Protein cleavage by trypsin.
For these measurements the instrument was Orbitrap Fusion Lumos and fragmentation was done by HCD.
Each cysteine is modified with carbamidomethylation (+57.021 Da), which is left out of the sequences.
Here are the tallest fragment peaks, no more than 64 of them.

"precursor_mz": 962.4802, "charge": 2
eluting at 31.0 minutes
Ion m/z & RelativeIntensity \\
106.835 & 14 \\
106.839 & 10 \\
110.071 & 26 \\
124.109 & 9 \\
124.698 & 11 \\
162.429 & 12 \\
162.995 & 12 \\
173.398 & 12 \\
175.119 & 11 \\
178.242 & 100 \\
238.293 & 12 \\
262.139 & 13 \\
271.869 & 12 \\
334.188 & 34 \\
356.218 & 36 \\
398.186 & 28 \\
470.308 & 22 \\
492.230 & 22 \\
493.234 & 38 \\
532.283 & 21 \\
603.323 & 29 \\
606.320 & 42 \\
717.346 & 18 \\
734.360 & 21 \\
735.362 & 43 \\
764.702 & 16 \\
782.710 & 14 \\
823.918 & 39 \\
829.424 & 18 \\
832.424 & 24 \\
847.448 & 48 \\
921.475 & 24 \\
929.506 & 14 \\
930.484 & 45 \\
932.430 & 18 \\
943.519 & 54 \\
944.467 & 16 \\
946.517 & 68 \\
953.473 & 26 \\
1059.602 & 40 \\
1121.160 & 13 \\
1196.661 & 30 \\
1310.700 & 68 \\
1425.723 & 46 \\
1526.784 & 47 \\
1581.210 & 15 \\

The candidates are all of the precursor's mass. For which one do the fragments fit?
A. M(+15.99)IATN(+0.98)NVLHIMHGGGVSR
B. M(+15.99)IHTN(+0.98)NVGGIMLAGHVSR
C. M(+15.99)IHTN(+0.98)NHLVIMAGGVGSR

Select C (M(+15.99)IHTN(+0.98)NHLVIMAGGVGSR). The b and y ions that match come to 3 for A, 7 for B and 13 for C.

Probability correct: 0.90
Also possible: M(+15.99)IHTNN(+0.98)HLVIMAGGVGSR (confidence 0.10)
Fragment assignments (top candidate):
mz,ion
175.119,y(1)
532.283,y(6)
603.323,y(7)
734.360,y(8)
847.448,y(9)
946.517,y(10)
1059.602,y(11)
1196.661,y(12)
1310.700,y(13)
1425.723,y(14)
1526.784,y(15)
832.424,y(16) 2+
398.186,b(3)
823.918,y(16)-NH3 2+
334.188,b(3)-CH4SO
930.484,prec-CH4SO 2+
953.473,prec-H2O 2+
110.071,Imm-H